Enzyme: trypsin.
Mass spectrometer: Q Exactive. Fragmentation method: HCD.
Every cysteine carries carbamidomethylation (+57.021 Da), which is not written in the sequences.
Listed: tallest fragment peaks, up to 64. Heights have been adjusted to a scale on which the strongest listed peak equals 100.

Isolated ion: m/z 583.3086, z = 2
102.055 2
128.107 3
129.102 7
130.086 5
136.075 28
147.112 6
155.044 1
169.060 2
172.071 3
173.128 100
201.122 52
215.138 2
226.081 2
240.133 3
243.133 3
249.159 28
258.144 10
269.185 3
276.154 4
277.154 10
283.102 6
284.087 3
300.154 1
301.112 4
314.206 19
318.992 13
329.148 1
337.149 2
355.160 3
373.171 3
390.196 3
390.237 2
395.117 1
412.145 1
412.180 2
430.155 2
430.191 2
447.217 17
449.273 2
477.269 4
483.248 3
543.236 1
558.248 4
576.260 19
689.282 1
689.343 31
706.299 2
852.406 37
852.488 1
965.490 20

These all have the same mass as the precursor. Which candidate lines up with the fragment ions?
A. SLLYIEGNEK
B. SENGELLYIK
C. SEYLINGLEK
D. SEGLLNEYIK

Select A (SLLYIEGNEK).

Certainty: 0.99
Peak assignments: {"147.11": "y1", "276.15": "y2", "390.20": "y3", "447.22": "y4", "576.26": "y5", "689.34": "y6", "852.41": "y7", "965.49": "y8", "483.25": "y8++", "201.12": "b2", "314.21": "b3", "477.27": "b4", "129.10": "y1-H2O", "130.09": "y1-NH3", "258.14": "y2-H2O", "373.17": "y3-NH3", "430.19": "y4-NH3", "558.25": "y5-H2O", "173.13": "a2", "449.27": "a4", "172.07": "internal GN", "215.14": "internal IE-CO", "243.13": "internal IE", "249.16": "internal LY-CO", "277.15": "internal LY", "283.10": "internal EGN-H2O", "300.15": "internal IEG", "301.11": "internal EGN", "390.24": "internal LLY", "430.16": "internal EGNE", "102.06": "E immonium", "136.08": "Y immonium"}